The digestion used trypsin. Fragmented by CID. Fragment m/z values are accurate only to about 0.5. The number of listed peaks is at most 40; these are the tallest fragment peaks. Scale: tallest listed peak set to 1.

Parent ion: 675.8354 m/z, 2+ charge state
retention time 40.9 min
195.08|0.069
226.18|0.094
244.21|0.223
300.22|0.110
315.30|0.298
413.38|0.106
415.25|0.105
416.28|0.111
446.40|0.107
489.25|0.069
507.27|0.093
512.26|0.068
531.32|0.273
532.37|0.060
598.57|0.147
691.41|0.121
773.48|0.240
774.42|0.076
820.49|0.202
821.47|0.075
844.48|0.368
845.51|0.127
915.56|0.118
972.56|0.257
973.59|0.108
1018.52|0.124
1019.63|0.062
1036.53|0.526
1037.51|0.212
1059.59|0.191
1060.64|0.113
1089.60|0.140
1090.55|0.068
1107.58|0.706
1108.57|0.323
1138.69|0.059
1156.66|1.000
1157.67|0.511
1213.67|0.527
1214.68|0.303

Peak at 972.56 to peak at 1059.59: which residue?
The gap amounts to 87.03; the matching residue is serine (S) at residue mass 87.03.

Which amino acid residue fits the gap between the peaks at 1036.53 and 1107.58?
The two peaks differ by 71.05; this matches alanine (A), residue mass 71.04.

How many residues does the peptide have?
The peptide has 14 residues.

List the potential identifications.
HGPSGAALETDAPK [firm, 99%]

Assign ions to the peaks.
mz,ion
195.08,b2
226.18,y2-H2O
244.21,y2
315.30,y3
489.25,b6-H2O
507.27,b6
531.32,y5
532.37,y5 iso1
598.57,y13-H2O^2
691.41,b8
773.48,y7
774.42,y7 iso1
820.49,b9
821.47,b9 iso1
844.48,y8
845.51,y8 iso1
915.56,y9
972.56,y10
973.59,y10 iso1
1018.52,b11-H2O
1019.63,b11-H2O iso1
1036.53,b11
1037.51,b11 iso1
1059.59,y11
1060.64,y11 iso1
1089.60,b12-H2O
1107.58,b12
1108.57,b12 iso1
1138.69,y12-H2O
1156.66,y12
1157.67,y12 iso1
1213.67,y13
1214.68,y13 iso1